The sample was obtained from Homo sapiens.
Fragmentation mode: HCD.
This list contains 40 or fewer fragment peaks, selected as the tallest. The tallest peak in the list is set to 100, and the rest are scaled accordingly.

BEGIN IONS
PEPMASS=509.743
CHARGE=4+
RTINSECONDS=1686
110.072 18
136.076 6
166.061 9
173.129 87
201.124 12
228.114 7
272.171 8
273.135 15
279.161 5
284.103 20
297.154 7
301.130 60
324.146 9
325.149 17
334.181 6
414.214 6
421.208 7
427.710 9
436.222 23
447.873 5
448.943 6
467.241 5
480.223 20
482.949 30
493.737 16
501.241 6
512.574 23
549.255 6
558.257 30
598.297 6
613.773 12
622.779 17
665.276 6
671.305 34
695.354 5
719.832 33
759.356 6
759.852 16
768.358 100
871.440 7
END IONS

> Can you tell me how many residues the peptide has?
17 amino acid residues.

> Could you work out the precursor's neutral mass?
The value is 2034.943 Da, the product of (m/z − 1.00728) and 4.

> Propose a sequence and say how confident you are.
SLYHPPPEEDQGEERPR
Chance of being right: 99%

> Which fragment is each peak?
imm H 110.072
imm Y 136.076
a2+ 173.129
b2+ 201.124
y2+ 272.171
internal YH-CO 273.135
y4++ 279.161
internal YH 301.130
internal LYH 414.214
internal PPPE 421.208
y7-NH3++ 427.710
y7++ 436.222
y11+++ 447.873
y12+++ 480.223
y8++ 493.737
b4+ 501.241
y13+++ 512.574
y9-H2O++ 549.255
y9++ 558.257
b5+ 598.297
y10-H2O++ 613.773
y10++ 622.779
internal PPPEED 665.276
y11++ 671.305
b6+ 695.354
y12++ 719.832
y13-H2O++ 759.356
y13++ 768.358
y7+ 871.440

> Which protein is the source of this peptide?
Proline-rich acidic protein 1 (PRAP1, Q96NZ9), residues 111 to 127.

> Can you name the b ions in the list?
b2, b4, b5 and b6.